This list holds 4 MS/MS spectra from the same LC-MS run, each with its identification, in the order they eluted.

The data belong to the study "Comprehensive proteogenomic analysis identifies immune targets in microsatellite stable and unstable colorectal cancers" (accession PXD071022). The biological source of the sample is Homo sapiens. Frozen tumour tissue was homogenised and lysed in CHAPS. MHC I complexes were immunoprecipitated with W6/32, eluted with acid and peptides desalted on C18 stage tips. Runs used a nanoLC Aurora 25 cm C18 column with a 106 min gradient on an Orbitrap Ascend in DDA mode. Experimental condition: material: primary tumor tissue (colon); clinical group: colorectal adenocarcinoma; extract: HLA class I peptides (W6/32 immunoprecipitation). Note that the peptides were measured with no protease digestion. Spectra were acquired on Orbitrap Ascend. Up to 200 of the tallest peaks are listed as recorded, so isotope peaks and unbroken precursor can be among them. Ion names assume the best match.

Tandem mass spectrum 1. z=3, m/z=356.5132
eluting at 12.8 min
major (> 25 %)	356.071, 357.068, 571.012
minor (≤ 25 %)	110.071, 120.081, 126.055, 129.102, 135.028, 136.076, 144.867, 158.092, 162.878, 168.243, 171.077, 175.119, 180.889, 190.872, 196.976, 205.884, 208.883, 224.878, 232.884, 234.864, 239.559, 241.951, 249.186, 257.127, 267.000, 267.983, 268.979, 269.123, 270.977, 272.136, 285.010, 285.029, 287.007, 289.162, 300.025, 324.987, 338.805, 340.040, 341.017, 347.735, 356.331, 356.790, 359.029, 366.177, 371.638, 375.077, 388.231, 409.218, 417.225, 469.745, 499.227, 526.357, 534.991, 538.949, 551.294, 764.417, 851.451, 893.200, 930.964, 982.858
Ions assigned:
- 851.451: y7
- 764.417: y6
- 175.119: y1
- 469.745: y8++
- 551.294: y4
- 499.227: b5-H2O
- 289.162: y2
- 388.231: y3
- 136.076: Imm-Y
- 417.225: y7-H2O++
- 158.092: y1-NH3
- 272.136: y2-NH3
Matches:
1. ESSGRYVNR, confident
Calculated monoisotopic mass: 1066.5156 Da; Matched intensity: 12%; Bonds covered: 7 of 8; Order not shown by the fragments: G4-R5

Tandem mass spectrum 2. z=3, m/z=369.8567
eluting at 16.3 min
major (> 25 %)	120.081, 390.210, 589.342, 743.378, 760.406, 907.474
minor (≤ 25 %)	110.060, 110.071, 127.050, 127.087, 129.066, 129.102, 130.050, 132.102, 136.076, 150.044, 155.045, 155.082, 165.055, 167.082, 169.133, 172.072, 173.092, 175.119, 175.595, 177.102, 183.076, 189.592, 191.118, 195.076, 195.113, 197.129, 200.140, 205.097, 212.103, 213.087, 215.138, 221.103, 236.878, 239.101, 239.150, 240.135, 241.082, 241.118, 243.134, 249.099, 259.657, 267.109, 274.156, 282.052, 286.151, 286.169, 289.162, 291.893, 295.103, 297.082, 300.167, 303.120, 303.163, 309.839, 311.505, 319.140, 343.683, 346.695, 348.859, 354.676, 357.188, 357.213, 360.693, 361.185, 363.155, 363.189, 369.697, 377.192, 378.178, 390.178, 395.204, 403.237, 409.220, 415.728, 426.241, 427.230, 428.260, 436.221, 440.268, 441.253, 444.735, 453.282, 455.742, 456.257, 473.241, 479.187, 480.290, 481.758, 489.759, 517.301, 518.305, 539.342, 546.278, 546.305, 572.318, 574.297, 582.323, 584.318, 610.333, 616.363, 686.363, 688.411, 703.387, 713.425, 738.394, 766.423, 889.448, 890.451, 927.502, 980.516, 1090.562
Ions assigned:
- 760.406: y7
- 120.081: Imm-F
- 907.474: y8
- 589.342: y5
- 390.210: y3
- 743.378: y7-NH3
- 518.305: y4
- 703.387: y6
- 175.119: y1
- 173.092: a2
- 343.683: y6-NH3++
- 172.072: internal GN
- 183.076: b2-H2O
- 289.162: y2
- 319.140: internal FGN
- 259.657: y4++
- 390.178: internal AFGN
- 205.097: internal FG
- 303.163: y8+++
- 177.102: internal FG-CO
- 489.759: y9++
- 200.140: internal AK
- 686.363: y6-NH3
- 286.169: y5-H2O++
- 572.318: y5-NH3
Matches:
1. EAFGNAKTNR, confident
Calculated monoisotopic mass: 1106.5469 Da; Matched intensity: 51%; Bonds covered: 9 of 9; Order not shown by the fragments: none
Apparently also in the isolation window: QEIQRKSGY (3+), giving y2 239.101, y5 610.333, y6 738.394, b8 927.502, y8 980.516

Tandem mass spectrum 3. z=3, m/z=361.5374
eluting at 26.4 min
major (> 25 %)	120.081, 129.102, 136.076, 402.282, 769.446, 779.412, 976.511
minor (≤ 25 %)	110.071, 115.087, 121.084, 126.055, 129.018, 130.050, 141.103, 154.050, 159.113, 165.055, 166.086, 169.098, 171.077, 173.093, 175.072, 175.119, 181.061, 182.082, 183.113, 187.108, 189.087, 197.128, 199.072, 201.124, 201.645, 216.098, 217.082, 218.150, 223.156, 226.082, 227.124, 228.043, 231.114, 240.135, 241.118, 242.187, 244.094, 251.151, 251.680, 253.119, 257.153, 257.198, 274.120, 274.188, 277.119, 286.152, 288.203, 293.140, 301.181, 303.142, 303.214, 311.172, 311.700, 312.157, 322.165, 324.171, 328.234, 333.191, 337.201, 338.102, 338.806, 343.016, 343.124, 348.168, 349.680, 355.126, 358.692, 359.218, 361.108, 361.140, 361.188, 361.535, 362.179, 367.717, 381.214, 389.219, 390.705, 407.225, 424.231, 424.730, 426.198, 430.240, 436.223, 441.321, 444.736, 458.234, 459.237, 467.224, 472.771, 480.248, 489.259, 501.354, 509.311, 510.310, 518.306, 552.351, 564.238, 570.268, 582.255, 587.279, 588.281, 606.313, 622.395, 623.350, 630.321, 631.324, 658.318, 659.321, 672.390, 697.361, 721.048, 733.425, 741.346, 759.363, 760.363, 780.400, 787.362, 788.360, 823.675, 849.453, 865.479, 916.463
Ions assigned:
- 402.282: y3
- 501.354: y4
- 110.071: Imm-H
- 251.151: b2
- 582.255: b5
- 223.156: a2
- 348.168: b3-H2O
- 274.188: y2
- 359.218: y6++
- 201.645: y3++
- 564.238: b5-H2O
- 467.224: b4
- 361.535: parent+++
Matches:
1. HLDTDVKRV, probable
Calculated monoisotopic mass: 1081.5880 Da; Matched intensity: 12%; Bonds covered: 6 of 8; Order not shown by the fragments: H1-L2, R8-V9

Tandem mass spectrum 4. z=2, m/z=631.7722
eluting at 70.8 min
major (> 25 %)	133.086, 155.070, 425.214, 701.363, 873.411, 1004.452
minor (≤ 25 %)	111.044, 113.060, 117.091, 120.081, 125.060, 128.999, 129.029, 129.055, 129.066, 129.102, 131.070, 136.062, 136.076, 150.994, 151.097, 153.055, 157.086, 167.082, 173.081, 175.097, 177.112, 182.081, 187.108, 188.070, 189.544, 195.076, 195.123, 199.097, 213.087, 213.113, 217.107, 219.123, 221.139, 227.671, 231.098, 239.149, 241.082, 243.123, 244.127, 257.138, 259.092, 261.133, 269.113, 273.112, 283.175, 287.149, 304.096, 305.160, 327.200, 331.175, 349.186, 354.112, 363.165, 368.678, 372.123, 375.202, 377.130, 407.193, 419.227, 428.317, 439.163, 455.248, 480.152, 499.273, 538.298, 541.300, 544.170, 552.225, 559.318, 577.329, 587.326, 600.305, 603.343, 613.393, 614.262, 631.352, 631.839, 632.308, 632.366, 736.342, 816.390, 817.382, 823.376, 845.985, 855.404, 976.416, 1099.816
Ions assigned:
- 873.411: y7
- 1004.452: y8
- 701.363: y5
- 425.214: y3
- 538.298: y4
- 816.390: y6
- 231.098: a2
- 259.092: b2
- 304.096: internal MGD
- 241.082: b2-H2O
- 544.170: b5-H2O
- 372.123: b3-H2O
- 976.416: b8-H2O
- 136.076: Imm-Y
- 269.113: y2
- 855.404: y7-H2O
- 182.081: y1
Matches:
1. EEMGDYIRSY, confident
Calculated monoisotopic mass: 1261.5285 Da; Matched intensity: 49%; Bonds covered: 8 of 9; Order not shown by the fragments: none